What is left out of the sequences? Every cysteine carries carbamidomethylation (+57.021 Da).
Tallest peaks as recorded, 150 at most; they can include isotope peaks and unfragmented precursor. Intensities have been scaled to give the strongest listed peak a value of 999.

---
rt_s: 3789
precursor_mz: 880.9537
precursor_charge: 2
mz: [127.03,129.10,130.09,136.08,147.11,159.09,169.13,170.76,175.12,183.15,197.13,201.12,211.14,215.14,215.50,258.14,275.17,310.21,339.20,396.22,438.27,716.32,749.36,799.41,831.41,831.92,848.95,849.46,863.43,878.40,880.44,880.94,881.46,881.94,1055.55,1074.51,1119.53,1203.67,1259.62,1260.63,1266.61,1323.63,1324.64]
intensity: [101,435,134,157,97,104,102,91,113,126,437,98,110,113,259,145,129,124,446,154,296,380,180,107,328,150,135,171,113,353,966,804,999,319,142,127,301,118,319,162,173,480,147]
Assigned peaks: 147.11 [y1] | 275.17 [y2] | 749.36 [y7] | 878.40 [y8] | 1266.61 [y12] | 1323.63 [y13] | 831.41 [y16++] | 197.13 [b2] | 310.21 [b3] | 438.27 [b4] | 129.10 [y1-H2O] | 130.09 [y1-NH3] | 258.14 [y2-NH3] | 1055.55 [y11-CH4SO] | 169.13 [a2] | 848.95 [precursor-CH4SO++] | 183.15 [PL-CO internal] | 211.14 [PL internal] | 339.20 [PLQ internal] | 396.22 [PLQG internal] | 849.46 [precursor-CH4SO++ M+1] | 1324.64 [y13 M+1]
Proposed peptide: VPLQGFGALEGM[Oxidation]NGVQK
Certainty: 0.99
Monoisotopic mass: 1759.8927 Da; Precursor mass error: +0.1 ppm; Cleavages seen: 9 of 16; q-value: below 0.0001

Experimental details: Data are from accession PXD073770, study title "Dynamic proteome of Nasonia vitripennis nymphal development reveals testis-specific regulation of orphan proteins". The sample was taken from Nasonia vitripennis. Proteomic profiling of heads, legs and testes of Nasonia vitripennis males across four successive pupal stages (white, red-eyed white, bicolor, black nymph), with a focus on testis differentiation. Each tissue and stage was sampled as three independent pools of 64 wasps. The peptides result from digestion with trypsin. Measurements were performed with Q Exactive HF as the instrument.